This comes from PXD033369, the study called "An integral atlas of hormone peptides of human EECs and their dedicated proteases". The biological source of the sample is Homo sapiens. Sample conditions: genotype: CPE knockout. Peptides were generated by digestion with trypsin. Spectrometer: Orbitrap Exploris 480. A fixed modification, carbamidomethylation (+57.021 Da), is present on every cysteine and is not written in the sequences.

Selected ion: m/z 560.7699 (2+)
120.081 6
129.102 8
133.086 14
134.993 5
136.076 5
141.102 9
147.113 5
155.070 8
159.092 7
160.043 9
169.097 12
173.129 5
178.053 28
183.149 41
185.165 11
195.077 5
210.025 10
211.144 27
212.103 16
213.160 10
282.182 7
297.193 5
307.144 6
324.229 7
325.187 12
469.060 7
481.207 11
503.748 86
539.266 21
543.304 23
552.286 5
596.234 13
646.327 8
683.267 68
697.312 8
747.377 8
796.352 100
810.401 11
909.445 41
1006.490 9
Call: (+43.01)-APILSDSSCK, probability 0.80
Interpreted peaks:
| m/z | ion |
|---|---|
| 147.113 | y1 |
| 307.144 | y2 |
| 481.207 | y4 |
| 596.234 | y5 |
| 683.267 | y6 |
| 796.352 | y7 |
| 1006.490 | y9 |
| 503.748 | y9^2 |
| 212.103 | b2 |
| 325.187 | b3 |
| 129.102 | y1-18 |
| 297.193 | a3 |
| 183.149 | int PI-28 |
| 211.144 | int PI |
| 324.229 | int PIL |